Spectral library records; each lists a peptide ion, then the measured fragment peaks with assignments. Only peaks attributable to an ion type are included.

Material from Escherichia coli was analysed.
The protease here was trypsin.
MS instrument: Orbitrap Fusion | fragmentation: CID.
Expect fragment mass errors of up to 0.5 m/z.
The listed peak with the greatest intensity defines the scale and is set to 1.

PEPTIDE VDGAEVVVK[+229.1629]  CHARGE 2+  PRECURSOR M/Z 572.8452
272.1/0.033 = b3
343.1/0.032 = b4
376.3/0.897 = y1
444.2/0.026 = a5
472.2/0.303 = b5
473.3/0.024 = b5 iso1
475.4/1.000 = y2
476.5/0.066 = y2 iso1
553.2/0.129 = b6-H2O
554.4/0.019 = b6-H2O iso1
563.8/0.113 = parent-H2O++
652.3/0.094 = b7-H2O
670.3/0.682 = b7
673.5/0.336 = y4
769.3/0.359 = b8
802.5/0.163 = y5
Match confidence: 0.99